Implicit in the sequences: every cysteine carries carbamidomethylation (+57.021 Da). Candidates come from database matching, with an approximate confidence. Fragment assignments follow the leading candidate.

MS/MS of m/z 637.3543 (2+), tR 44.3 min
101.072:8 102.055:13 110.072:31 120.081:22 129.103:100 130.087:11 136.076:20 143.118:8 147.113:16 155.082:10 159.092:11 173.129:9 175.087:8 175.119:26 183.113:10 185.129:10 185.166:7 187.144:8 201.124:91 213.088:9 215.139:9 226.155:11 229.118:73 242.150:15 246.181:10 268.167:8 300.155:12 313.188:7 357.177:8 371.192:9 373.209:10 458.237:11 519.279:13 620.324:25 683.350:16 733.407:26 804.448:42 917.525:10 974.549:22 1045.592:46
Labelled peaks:
147.11,y(1) +K
246.18,y(2) +V
519.28,y(5) +GSE
620.32,y(6) +T
733.41,y(7) +L
804.45,y(8) +A
917.53,y(9) +L
974.55,y(10) +G
1045.59,y(11) +A
229.12,b(2) +VE
300.16,b(3) +A
357.18,b(4) +G
129.10,y(1)-H2O
130.09,y(1)-NH3
201.12,a(2)
185.13,int(LA)
187.14,int(LT-CO)
215.14,int(LT)
242.15,int(AGL)
313.19,int(AGLA)
371.19,int(EAGL)
102.06,Imm-E
Likeliest peptide: VEAGLALTGSEVK (almost certain, 99%)
Formula: C55H96N14O20 | Calculated monoisotopic mass: 1272.6925 Da | Precursor mass error: +1.2 ppm | Cleavages seen: 9 of 12 | Protein match: SsrA-binding protein (smpB, Q1DAN7) | Protein positions: 35-47 | Protein's organism: Myxococcus xanthus | Observed mass: 1272.694 Da

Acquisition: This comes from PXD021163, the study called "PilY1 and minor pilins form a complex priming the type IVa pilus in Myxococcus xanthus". Organism(s): Myxococcus xanthus DK 1622. Experimental condition: strain: DK1622 derivative. enzyme=trypsin. Data were collected on Q Exactive.